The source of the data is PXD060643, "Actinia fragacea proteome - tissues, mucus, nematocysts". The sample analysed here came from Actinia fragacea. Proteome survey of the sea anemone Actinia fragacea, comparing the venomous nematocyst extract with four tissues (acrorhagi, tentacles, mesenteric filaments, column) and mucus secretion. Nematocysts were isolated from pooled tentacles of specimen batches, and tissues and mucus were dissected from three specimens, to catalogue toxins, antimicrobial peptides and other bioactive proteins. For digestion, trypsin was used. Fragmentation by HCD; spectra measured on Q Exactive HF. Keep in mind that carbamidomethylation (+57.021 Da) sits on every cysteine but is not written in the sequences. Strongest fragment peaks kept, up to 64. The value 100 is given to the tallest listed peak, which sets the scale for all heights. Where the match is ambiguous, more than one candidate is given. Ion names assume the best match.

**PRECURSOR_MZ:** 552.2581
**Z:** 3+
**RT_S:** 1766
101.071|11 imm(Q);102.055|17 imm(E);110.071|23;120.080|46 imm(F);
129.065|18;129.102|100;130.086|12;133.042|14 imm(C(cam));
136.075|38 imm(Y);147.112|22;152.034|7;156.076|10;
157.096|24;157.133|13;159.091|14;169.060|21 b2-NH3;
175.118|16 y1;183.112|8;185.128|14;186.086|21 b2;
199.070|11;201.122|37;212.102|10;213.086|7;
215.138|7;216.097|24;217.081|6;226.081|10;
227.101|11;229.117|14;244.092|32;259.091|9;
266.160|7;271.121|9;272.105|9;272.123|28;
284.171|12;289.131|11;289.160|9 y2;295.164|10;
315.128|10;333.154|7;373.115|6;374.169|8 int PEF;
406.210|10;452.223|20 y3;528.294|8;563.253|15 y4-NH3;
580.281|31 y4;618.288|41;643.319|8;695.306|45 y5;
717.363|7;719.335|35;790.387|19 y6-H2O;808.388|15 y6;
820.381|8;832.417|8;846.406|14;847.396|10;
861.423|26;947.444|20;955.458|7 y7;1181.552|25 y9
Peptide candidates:
* GQCKPEFLDQYNR (99%)
Modifications: only the fixed ones
Calculated monoisotopic mass: 1653.7569 Da
Explained intensity: 34%
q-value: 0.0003
Precursor neutral mass: 1653.752 Da
Residues whose order the peaks leave open: G1-Q2, C3-K4, P5-E6